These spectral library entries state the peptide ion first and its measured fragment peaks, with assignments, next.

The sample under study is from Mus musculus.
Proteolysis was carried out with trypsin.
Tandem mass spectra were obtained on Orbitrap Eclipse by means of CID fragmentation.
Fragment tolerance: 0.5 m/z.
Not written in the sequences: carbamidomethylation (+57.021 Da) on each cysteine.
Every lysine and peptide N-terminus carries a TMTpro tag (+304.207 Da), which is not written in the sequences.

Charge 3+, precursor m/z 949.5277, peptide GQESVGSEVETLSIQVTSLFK
mz:451.4 RelativeIntensity:29 assignment:y(1)
mz:452.3 RelativeIntensity:14
mz:518.7 RelativeIntensity:9
mz:589.3 RelativeIntensity:11
mz:598.6 RelativeIntensity:90 assignment:y(2)
mz:599.5 RelativeIntensity:24 assignment:y(2)+i
mz:712.2 RelativeIntensity:12
mz:713.7 RelativeIntensity:9
mz:736.9 RelativeIntensity:10
mz:751.7 RelativeIntensity:9
mz:752.2 RelativeIntensity:20 assignment:b(12)-H2O²⁺
mz:761.0 RelativeIntensity:8 assignment:b(12)²⁺
mz:775.3 RelativeIntensity:8
mz:783.0 RelativeIntensity:10
mz:796.2 RelativeIntensity:16
mz:798.6 RelativeIntensity:31 assignment:y(4)
mz:803.3 RelativeIntensity:8
mz:805.2 RelativeIntensity:10
mz:806.9 RelativeIntensity:9
mz:834.9 RelativeIntensity:7
mz:837.2 RelativeIntensity:8
mz:852.3 RelativeIntensity:51 assignment:b(14)-H2O²⁺
mz:853.6 RelativeIntensity:8
mz:877.3 RelativeIntensity:10
mz:880.6 RelativeIntensity:12
mz:899.6 RelativeIntensity:35 assignment:y(5)
mz:900.4 RelativeIntensity:9 assignment:y(5)+i
mz:904.3 RelativeIntensity:9
mz:905.5 RelativeIntensity:7
mz:933.0 RelativeIntensity:11
mz:974.5 RelativeIntensity:55 assignment:b(16)²⁺
mz:975.2 RelativeIntensity:45
mz:985.0 RelativeIntensity:8
mz:998.7 RelativeIntensity:9 assignment:y(6)
mz:1016.7 RelativeIntensity:16
mz:1017.7 RelativeIntensity:7
mz:1025.0 RelativeIntensity:19 assignment:b(17)²⁺
mz:1025.8 RelativeIntensity:40
mz:1040.6 RelativeIntensity:8
mz:1049.0 RelativeIntensity:10
mz:1050.9 RelativeIntensity:36
mz:1059.9 RelativeIntensity:35 assignment:b(18)-H2O²⁺
mz:1060.7 RelativeIntensity:9
mz:1107.5 RelativeIntensity:8
mz:1116.0 RelativeIntensity:54 assignment:b(19)-H2O²⁺
mz:1116.7 RelativeIntensity:100
mz:1125.5 RelativeIntensity:11 assignment:b(19)²⁺
mz:1126.4 RelativeIntensity:9
mz:1127.8 RelativeIntensity:10
mz:1156.6 RelativeIntensity:8
mz:1177.5 RelativeIntensity:9 assignment:b(9)
mz:1178.5 RelativeIntensity:11
mz:1183.7 RelativeIntensity:8
mz:1189.9 RelativeIntensity:15 assignment:b(20)-H2O²⁺
mz:1198.6 RelativeIntensity:45 assignment:b(20)²⁺
mz:1199.2 RelativeIntensity:35
mz:1199.9 RelativeIntensity:20
mz:1275.2 RelativeIntensity:9
mz:1306.9 RelativeIntensity:11 assignment:b(10)
mz:1456.5 RelativeIntensity:9
mz:1520.7 RelativeIntensity:17 assignment:b(12)
mz:1521.8 RelativeIntensity:21
mz:1721.9 RelativeIntensity:8
mz:1722.4 RelativeIntensity:8
Confidence in the match: 0.99

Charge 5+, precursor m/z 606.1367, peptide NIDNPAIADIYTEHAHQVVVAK
mz:311.2 RelativeIntensity:6
mz:324.2 RelativeIntensity:5
mz:361.0 RelativeIntensity:4
mz:381.4 RelativeIntensity:8
mz:419.4 RelativeIntensity:10 assignment:b(1)
mz:420.5 RelativeIntensity:4 assignment:b(1)+i
mz:421.3 RelativeIntensity:5
mz:430.0 RelativeIntensity:14
mz:451.5 RelativeIntensity:38 assignment:y(1)
mz:456.7 RelativeIntensity:8
mz:465.3 RelativeIntensity:19
mz:513.4 RelativeIntensity:4
mz:522.3 RelativeIntensity:40 assignment:y(2)
mz:523.3 RelativeIntensity:7 assignment:y(2)+i
mz:532.5 RelativeIntensity:18 assignment:b(2)
mz:548.6 RelativeIntensity:5
mz:549.5 RelativeIntensity:14
mz:567.5 RelativeIntensity:66
mz:568.2 RelativeIntensity:11
mz:569.1 RelativeIntensity:10
mz:573.7 RelativeIntensity:26
mz:578.0 RelativeIntensity:5
mz:580.7 RelativeIntensity:4
mz:582.4 RelativeIntensity:6
mz:586.0 RelativeIntensity:5
mz:587.5 RelativeIntensity:5
mz:588.1 RelativeIntensity:5
mz:591.3 RelativeIntensity:11
mz:593.9 RelativeIntensity:30
mz:596.1 RelativeIntensity:24
mz:597.8 RelativeIntensity:4
mz:618.6 RelativeIntensity:15
mz:621.4 RelativeIntensity:22 assignment:y(3)
mz:623.0 RelativeIntensity:28
mz:623.9 RelativeIntensity:5
mz:636.2 RelativeIntensity:14
mz:639.0 RelativeIntensity:9 assignment:y(14)³⁺
mz:640.8 RelativeIntensity:21
mz:645.1 RelativeIntensity:9
mz:647.6 RelativeIntensity:18 assignment:b(3)
mz:662.6 RelativeIntensity:31 assignment:y(15)³⁺
mz:682.8 RelativeIntensity:5
mz:683.7 RelativeIntensity:4
mz:700.3 RelativeIntensity:78 assignment:y(16)³⁺
mz:720.4 RelativeIntensity:4 assignment:y(4)
mz:724.0 RelativeIntensity:22 assignment:y(17)³⁺
mz:739.8 RelativeIntensity:8
mz:744.3 RelativeIntensity:5
mz:756.4 RelativeIntensity:100 assignment:y(18)³⁺
mz:757.9 RelativeIntensity:8
mz:761.4 RelativeIntensity:31 assignment:b(4)
mz:762.3 RelativeIntensity:10
mz:764.4 RelativeIntensity:21
mz:770.0 RelativeIntensity:5
mz:779.4 RelativeIntensity:9
mz:791.4 RelativeIntensity:7
mz:794.5 RelativeIntensity:35 assignment:y(19)³⁺ or b(12)-H2O²⁺
mz:797.4 RelativeIntensity:20
mz:803.0 RelativeIntensity:18
mz:823.5 RelativeIntensity:5
mz:824.1 RelativeIntensity:5
mz:824.7 RelativeIntensity:8
mz:830.3 RelativeIntensity:11
mz:836.1 RelativeIntensity:15 assignment:b(20)³⁺
Confidence in the match: 0.99